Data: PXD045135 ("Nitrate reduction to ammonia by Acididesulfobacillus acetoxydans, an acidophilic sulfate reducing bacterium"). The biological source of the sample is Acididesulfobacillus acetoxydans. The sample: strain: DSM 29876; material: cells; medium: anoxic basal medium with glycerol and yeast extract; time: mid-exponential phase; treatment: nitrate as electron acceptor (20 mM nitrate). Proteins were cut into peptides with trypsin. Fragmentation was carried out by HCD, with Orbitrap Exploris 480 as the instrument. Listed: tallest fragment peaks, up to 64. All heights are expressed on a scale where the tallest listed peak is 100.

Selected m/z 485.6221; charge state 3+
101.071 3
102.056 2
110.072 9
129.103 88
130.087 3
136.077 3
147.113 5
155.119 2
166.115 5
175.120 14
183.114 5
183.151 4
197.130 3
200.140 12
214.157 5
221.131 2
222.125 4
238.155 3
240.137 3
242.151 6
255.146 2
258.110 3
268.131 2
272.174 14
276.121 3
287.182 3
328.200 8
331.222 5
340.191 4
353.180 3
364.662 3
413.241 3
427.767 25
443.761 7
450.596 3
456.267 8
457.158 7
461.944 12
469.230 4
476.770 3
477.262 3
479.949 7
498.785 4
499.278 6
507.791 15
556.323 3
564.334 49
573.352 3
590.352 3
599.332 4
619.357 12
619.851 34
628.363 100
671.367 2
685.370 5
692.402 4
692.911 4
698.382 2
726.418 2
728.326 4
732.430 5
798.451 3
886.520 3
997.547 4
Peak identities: y1 175.12, y2 331.22, y2²⁺ 166.12, y4 573.35, y4²⁺ 287.18, y7 886.52, y7²⁺ 443.76, y8²⁺ 507.79, y9²⁺ 564.33, y10²⁺ 628.36, y11²⁺ 692.40, y11³⁺ 461.94, b2 200.14, b3 328.20, y3-NH3²⁺ 222.13, y4-NH3 556.32, y5-NH3 685.37, y6-NH3 798.45, y8-NH3 997.55, y8-H2O²⁺ 498.79, y8-NH3²⁺ 499.28, y10-H2O²⁺ 619.36, y10-NH3²⁺ 619.85, b2-NH3 183.11, precursor-NH3³⁺ 479.95, int. QI-CO 214.16, int. QI 242.15, imm Q 101.07, imm E 102.06, y11²⁺ M+1 692.91
Sequence: AKQIQALELERR (0.99)
Chemical formula: C62H111N21O19; Matched intensity: 59%; Neutral mass: 1453.844 Da